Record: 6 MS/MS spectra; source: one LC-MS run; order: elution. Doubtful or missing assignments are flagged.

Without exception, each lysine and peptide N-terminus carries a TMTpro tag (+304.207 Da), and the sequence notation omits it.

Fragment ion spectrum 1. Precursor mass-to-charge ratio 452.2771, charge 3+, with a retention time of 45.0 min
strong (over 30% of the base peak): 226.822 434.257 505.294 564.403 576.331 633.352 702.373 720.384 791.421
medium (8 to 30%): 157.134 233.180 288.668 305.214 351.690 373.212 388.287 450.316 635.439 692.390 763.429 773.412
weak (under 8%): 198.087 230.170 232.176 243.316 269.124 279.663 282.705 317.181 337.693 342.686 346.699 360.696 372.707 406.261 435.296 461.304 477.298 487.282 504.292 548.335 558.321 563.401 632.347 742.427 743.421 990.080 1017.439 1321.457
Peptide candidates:
1. EAAGSALK | 99%
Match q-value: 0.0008
Marked peaks: [(505.294, "b(2)"), (564.403, "y(2)"), (702.373, "b(5)-H2O"), (633.352, "b(4)"), (720.384, "b(5)"), (576.331, "b(3)"), (434.257, "b(1)"), (791.421, "b(6)"), (305.214, "whole tag"), (773.412, "b(6)-H2O"), (763.429, "a(6)"), (692.390, "a(5)"), (635.439, "y(3)"), (282.705, "y(2)++"), (487.282, "b(2)-H2O"), (548.335, "a(3)"), (477.298, "a(2)"), (558.321, "b(3)-H2O"), (406.261, "a(1)")]

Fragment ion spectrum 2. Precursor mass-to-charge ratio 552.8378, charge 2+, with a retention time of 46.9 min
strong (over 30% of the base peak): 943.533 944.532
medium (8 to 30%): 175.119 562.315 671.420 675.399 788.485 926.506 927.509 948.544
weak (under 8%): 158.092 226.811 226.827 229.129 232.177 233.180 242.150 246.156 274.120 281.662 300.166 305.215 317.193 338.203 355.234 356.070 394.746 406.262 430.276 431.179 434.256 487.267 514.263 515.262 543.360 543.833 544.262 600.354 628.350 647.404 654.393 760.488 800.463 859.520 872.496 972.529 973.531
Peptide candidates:
1. EQLLAAR | 95%
Marked peaks: [(675.399, "b(3)"), (562.315, "b(2)"), (175.119, "y(1)"), (671.420, "y(6)"), (788.485, "b(4)"), (859.520, "b(5)"), (434.256, "b(1)"), (300.166, "y(3)-NH3"), (317.193, "y(3)"), (647.404, "a(3)"), (229.129, "y(2)-NH3"), (158.092, "y(1)-NH3"), (543.360, "y(5)"), (430.276, "y(4)"), (246.156, "y(2)"), (543.833, "prec-H2O++"), (406.262, "a(1)"), (760.488, "a(4)"), (305.215, "whole tag"), (355.234, "internal QLL"), (654.393, "y(6)-NH3")]

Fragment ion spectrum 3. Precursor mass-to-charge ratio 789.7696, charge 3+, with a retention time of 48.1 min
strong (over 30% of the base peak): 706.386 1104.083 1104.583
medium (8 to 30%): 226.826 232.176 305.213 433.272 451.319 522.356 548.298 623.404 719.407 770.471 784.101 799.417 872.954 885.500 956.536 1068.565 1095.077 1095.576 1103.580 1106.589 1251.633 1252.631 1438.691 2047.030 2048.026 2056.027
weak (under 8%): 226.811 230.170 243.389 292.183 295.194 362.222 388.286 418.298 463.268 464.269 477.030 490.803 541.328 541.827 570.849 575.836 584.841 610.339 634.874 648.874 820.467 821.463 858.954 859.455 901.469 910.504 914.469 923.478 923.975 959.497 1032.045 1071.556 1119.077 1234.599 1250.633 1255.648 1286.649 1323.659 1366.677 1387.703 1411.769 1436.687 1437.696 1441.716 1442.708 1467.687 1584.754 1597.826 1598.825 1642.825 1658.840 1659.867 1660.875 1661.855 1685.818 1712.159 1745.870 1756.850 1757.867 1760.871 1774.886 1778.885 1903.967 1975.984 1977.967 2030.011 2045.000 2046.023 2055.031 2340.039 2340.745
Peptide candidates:
1. QDKTSQDADFTAK | 99%
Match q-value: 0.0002
Marked peaks: [(706.386, "b(7)++"), (451.319, "y(1)"), (799.417, "b(9)++"), (770.471, "y(4)"), (522.356, "y(2)"), (956.536, "y(6)"), (548.298, "b(2)"), (623.404, "y(3)"), (305.213, "whole tag"), (784.101, "prec-NH3+++"), (885.500, "y(5)"), (433.272, "b(1)"), (872.954, "b(10)++"), (923.975, "b(11)++ 13C"), (910.504, "y(11)++"), (584.841, "b(5)++"), (1071.556, "y(7)"), (923.478, "b(11)++"), (648.874, "b(6)++"), (541.827, "b(4)++ 13C"), (959.497, "y(12)-NH3++"), (1286.649, "y(9)"), (541.328, "b(4)++"), (914.469, "b(11)-H2O++"), (490.803, "b(3)++"), (1387.703, "y(10)"), (1598.825, "b(9) 13C"), (1597.826, "b(9)"), (1411.769, "b(7)"), (575.836, "b(5)-H2O++")]

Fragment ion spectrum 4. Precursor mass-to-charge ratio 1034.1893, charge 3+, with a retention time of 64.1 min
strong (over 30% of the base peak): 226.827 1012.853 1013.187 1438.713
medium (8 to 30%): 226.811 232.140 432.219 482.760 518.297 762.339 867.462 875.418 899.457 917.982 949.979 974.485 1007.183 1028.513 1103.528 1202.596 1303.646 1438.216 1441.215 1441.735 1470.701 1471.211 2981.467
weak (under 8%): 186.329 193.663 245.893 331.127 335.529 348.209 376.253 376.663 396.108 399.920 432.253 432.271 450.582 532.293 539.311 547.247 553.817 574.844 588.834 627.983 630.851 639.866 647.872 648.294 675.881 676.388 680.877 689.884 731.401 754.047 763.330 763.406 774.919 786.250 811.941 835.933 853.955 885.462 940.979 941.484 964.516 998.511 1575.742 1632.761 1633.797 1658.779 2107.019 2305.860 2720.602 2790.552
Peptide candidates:
1. AYRPGDVLTTM[Oxidation]SGQTVEVLNTDAEGR | 99%
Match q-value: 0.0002
Marked peaks: [(1013.187, "prec-CH4SO+++ 13C"), (1012.853, "prec-CH4SO+++"), (432.219, "y(4)"), (1103.528, "y(10)"), (482.760, "b(6)++"), (875.418, "y(8)"), (974.485, "y(9)"), (1303.646, "y(12)"), (1202.596, "y(11)"), (762.339, "y(7)"), (1470.701, "y(14)-H2O"), (232.140, "y(2)"), (1028.513, "prec-NH3+++"), (949.979, "b(15)++"), (899.457, "b(14)++"), (941.484, "b(15)-H2O++ 13C"), (648.294, "y(6)"), (689.884, "b(10)++"), (964.516, "b(6)"), (547.247, "y(5)"), (940.979, "b(15)-H2O++"), (1575.742, "y(15)"), (763.406, "b(11)++"), (680.877, "b(10)-H2O++"), (348.209, "b(3)++"), (630.851, "b(9)-NH3++"), (532.293, "b(7)++"), (588.834, "b(8)++"), (376.253, "b(1)"), (539.311, "b(2)")]

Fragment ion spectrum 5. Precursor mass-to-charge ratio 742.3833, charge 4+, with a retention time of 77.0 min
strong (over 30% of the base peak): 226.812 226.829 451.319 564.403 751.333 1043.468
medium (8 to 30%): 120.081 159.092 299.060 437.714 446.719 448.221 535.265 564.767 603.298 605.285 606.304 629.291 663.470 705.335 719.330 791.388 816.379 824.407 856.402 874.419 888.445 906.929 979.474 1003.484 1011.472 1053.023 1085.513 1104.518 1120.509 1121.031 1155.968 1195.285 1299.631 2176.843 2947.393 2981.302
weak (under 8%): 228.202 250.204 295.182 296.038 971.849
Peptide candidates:
1. EM[Oxidation]FREDEPM[Oxidation]PLTSGEFAVLK | 90%
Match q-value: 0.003
Marked peaks: [(451.319, "y(1)"), (564.403, "y(2)"), (751.333, "b(9)++"), (1043.468, "b(15)++"), (663.470, "y(3)"), (856.402, "b(11)++"), (120.081, "Imm-F"), (629.291, "b(7)++"), (564.767, "b(6)++"), (906.929, "b(12)++")]

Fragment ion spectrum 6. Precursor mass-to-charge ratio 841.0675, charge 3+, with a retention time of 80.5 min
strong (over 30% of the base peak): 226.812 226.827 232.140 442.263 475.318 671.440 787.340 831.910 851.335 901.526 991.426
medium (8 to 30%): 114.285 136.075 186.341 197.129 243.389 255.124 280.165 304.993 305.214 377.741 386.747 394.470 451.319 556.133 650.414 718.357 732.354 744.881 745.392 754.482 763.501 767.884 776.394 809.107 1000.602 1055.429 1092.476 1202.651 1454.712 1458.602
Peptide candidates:
1. GLPVTEVSDYTGFPEMM[Oxidation]DGR | 45%
2. GLPVTEVSDYTGFPEM[Oxidation]MDGR | 45%
These differ only in where the modification sits.
Marked peaks (top candidate): [(475.318, "b(2)"), (901.526, "b(6)"), (787.340, "y(7)-CH4SO"), (671.440, "b(4)"), (851.335, "y(7)"), (991.426, "y(9)-CH4SO"), (232.140, "y(2)"), (1092.476, "y(10)-CH4SO"), (1055.429, "y(9)"), (754.482, "b(5)-H2O"), (1202.651, "b(9)"), (136.075, "Imm-Y"), (1000.602, "b(7)"), (305.214, "whole tag")]

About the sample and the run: The peptides come from proteins digested with trypsin. For these measurements the instrument was Orbitrap Fusion Lumos.